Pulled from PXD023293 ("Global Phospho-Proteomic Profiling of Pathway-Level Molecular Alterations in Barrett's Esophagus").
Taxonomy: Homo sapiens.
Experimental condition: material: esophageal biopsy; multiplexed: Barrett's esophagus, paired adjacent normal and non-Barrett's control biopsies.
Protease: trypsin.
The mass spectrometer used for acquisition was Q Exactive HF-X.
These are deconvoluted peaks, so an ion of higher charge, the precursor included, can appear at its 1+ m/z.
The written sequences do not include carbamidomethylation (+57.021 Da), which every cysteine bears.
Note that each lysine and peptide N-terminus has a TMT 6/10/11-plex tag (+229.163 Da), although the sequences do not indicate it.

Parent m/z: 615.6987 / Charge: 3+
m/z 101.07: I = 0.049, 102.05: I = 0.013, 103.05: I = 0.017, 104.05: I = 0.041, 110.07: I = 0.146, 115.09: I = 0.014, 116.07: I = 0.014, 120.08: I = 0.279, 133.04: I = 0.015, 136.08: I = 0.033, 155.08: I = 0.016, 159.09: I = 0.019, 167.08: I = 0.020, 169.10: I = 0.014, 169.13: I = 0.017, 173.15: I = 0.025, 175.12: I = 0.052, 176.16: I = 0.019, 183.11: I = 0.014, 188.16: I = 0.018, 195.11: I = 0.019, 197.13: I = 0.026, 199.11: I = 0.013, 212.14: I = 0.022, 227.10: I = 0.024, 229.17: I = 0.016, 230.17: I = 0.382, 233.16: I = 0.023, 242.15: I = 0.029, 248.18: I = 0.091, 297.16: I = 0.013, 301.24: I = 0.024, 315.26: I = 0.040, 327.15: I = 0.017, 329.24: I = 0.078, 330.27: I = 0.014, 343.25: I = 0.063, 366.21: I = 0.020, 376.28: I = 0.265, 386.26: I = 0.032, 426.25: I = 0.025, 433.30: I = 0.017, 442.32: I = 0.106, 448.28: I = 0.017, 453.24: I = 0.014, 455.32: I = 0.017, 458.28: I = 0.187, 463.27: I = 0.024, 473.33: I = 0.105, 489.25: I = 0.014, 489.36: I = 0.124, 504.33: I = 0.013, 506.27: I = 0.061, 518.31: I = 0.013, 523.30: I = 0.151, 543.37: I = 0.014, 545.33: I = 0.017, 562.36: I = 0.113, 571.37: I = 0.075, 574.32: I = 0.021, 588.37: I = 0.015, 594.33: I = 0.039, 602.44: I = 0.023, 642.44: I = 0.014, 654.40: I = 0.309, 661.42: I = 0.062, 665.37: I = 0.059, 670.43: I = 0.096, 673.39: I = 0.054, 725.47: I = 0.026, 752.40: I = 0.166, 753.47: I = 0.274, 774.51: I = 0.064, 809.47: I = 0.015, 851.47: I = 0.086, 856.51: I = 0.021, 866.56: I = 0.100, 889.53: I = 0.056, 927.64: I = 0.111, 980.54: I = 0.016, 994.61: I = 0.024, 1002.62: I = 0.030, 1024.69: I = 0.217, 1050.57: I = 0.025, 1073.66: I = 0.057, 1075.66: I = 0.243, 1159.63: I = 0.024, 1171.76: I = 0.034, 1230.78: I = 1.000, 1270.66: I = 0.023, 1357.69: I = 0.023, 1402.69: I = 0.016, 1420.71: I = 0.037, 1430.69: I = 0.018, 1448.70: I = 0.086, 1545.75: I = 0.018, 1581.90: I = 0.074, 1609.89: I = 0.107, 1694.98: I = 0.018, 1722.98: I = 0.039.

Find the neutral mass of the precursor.
The value is 1844.074 Da, the product of (m/z − 1.00728) and 3.

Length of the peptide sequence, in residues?
Its length is 16 residues.

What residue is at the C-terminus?
Arginine (R).

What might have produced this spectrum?
VLPDVLQVSAAPPGPR
Confidence in the match: 0.99

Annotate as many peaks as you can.
whole tag = 230.17, b4 = 654.40, b5 = 753.47, y8 = 752.40, y5 = 523.30, b2 = 442.32, b6 = 866.56, y9 = 851.47, b1 = 329.24, y5-17 = 506.27, y7 = 665.37, y1 = 175.12, Imm-Q = 101.07, y6 = 594.33, a5 = 725.47, y4 = 426.25, a1 = 301.24, b7 = 994.61

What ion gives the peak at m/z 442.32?
Ion b2 is the peak at m/z 442.32: the first 2 residues (VL), charge 1+.

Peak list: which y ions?
y1, y4, y5, y6, y7, y8 and y9.

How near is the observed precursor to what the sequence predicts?
A theoretical m/z of 615.6980 puts the error at +1.1 ppm.

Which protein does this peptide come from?
Immunoglobulin superfamily member 8 (IGSF8, Q969P0), residues 148 to 163.